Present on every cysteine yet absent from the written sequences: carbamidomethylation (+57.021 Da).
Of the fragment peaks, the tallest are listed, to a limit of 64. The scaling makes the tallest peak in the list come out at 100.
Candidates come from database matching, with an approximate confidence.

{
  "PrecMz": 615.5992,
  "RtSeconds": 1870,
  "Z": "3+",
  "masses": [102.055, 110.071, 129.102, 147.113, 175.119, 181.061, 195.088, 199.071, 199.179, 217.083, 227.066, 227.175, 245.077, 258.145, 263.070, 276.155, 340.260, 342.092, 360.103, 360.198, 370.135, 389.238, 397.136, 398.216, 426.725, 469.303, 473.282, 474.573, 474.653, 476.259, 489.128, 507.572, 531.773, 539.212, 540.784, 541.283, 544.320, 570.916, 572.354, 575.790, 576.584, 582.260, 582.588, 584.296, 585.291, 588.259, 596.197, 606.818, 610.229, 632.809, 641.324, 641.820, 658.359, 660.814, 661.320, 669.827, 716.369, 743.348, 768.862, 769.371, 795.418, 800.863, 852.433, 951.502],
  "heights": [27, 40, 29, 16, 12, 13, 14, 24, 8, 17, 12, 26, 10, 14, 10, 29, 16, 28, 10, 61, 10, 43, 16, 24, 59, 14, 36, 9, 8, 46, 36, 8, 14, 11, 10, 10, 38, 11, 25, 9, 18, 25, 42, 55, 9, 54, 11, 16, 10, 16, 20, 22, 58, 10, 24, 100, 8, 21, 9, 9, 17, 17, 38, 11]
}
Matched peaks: 175.119 -> y1; 360.198 -> y4; 473.282 -> y5; 544.320 -> y6; 658.359 -> y7; 795.418 -> y8; 398.216 -> y8++; 852.433 -> y9; 426.725 -> y9++; 951.502 -> y10; 476.259 -> y10++; 540.784 -> y11++; 584.296 -> y12++; 641.324 -> y13++; 669.827 -> y14++; 743.348 -> y15++; 800.863 -> y16++; 245.077 -> b2; 360.103 -> b3; 531.773 -> y11-H2O++; 575.790 -> y12-NH3++; 632.809 -> y13-NH3++; 660.814 -> y14-H2O++; 661.320 -> y14-NH3++; 768.862 -> y16-CH4SO++; 227.066 -> b2-H2O; 342.092 -> b3-H2O; 489.128 -> b4-H2O; 102.055 -> a1; 217.083 -> a2; 195.088 -> internal-GH; 263.070 -> internal-DM[Oxidation]; 110.071 -> immonium H; 541.283 -> y11++ 13C; 641.820 -> y13++ 13C
Candidates: {"EDDM[Oxidation]GNSEVGHNALGAGR": "near certain"}
Modified residues: oxidation on M4 | Molecular formula: C71H113N25O31S | Bond coverage: 14 of 17 | Stretches of unproven order: E1-D2, G15-G17

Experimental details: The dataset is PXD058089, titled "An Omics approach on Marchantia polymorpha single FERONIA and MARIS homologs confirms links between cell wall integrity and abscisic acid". The sample analysed here came from Marchantia polymorpha. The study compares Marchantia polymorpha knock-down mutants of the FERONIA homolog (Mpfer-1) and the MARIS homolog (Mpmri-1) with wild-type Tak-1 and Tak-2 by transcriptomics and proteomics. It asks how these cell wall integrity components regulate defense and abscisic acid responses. Conditions of this sample: run type: fraction series; material: thallus with rhizoids; pooled conditions: Tak-1, Tak-2, Mpfer-1, Mpmri-1; extract: strong cation exchange fractionation; fraction: SCX fraction 6. Protease for the digest: trypsin. Note that the data were acquired on Q Exactive Plus with HCD fragmentation.